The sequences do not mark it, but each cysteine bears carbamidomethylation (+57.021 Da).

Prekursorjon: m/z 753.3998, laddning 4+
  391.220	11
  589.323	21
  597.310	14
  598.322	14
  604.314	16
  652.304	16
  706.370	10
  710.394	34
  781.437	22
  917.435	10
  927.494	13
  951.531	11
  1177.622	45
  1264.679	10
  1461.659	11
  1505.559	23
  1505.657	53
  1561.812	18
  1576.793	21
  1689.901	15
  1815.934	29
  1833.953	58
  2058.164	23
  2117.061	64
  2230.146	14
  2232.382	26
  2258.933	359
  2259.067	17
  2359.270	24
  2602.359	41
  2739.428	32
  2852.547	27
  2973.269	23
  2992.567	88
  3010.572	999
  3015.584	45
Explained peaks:
m/z 597.310: y5
m/z 710.394: y6 +L
m/z 781.437: y7 +A
m/z 391.220: y7^2+
m/z 951.531: y9 +GI
m/z 1264.679: y12 +SPE
m/z 2359.270: y22
m/z 2602.359: y25 +GGE
m/z 2739.428: y26 +H
m/z 2852.547: y27 +L
m/z 652.304: b7
m/z 1177.622: b12
m/z 589.323: b12^2+
m/z 1576.793: b15 +RQD
m/z 1689.901: b16 +L
m/z 1833.953: b18 +GS
m/z 2117.061: b21 +PEG
m/z 706.370: b21^3+
m/z 2230.146: b22 +I
m/z 1815.934: b18-H2O
m/z 3010.572: precursor
Match: ASLHGGEPTTIIRQDLGSPEGIALDHLGR
Estimated confidence: high, 99%
Competing matches: none
Molecular formula: C129H212N40O43
Calculated monoisotopic mass: 3009.5632 Da
Explained intensity: 67%
Backbone bonds with an ion: 14 of 28
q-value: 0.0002
Order not fixed by the main ion series: A1-S2, G5-E7, P8-I12, R13-D15, P19-E20, D25-R29

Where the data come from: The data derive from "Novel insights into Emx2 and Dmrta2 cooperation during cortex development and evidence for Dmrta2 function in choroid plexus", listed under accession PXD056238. Sampled organism(s): Mus musculus. Protease: trypsin. Instrument for these spectra: timsTOF Pro.